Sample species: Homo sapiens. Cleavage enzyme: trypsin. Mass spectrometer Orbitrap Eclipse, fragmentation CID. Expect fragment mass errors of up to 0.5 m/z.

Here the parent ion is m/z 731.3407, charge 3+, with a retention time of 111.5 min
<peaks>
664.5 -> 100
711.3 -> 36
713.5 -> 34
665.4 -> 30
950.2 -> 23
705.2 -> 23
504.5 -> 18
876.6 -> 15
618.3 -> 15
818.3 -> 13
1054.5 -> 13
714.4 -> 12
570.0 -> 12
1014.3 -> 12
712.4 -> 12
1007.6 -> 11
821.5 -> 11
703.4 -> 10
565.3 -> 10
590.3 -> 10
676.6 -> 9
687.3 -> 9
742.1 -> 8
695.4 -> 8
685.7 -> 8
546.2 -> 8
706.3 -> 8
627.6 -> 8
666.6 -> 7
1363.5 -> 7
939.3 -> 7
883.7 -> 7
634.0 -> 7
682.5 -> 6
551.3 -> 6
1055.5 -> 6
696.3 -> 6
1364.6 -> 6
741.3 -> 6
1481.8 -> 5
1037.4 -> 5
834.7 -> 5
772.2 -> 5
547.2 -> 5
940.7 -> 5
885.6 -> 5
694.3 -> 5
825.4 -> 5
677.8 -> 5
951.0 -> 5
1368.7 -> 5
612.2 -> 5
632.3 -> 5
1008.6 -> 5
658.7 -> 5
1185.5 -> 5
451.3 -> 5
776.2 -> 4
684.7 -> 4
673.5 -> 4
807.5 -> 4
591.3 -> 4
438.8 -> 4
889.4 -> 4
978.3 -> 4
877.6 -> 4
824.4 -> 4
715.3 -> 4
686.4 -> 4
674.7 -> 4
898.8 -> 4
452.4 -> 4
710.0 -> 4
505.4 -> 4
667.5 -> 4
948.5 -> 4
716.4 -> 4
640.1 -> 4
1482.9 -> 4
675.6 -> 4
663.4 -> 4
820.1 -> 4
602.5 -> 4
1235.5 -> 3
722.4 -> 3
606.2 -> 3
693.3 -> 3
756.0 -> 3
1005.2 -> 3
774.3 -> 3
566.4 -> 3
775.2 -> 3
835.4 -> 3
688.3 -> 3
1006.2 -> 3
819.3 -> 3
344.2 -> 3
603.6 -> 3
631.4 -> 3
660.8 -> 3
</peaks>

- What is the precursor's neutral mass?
  Taking the proton mass 1.00728 off the m/z and then multiplying by 3 gives 2191.000 Da.

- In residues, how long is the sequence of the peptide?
  The peptide is 15 residues long.

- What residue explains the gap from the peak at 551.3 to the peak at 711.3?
  The gap amounts to 160.0; the matching residue is cysteine (C) with carbamidomethylation at residue mass 160.0.

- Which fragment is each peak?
  y4 at 551.3, y5 at 711.3, y6 at 824.4, y8 at 1054.5, y9 at 1185.5, b2 at 565.3, b3 at 664.5, b5 at 876.6, b6 at 1007.6, b6++ at 504.5, b7++ at 570.0, b9 at 1368.7, b10 at 1481.8, b11++ at 821.5, b13++ at 950.2, b14++ at 1014.3, y5-H2O at 693.3, y5-NH3 at 694.3, b8-H2O++ at 618.3, b2 iso1 at 566.4, b3 iso1 at 665.4, y5 iso1 at 712.4, b5 iso1 at 877.6, b6 iso1 at 1008.6, y8 iso1 at 1055.5, b10 iso1 at 1482.9

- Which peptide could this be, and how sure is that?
    [TMTpro]-FLVPDMMDDIC[Carbamidomethyl]QEQF | near certain, 99%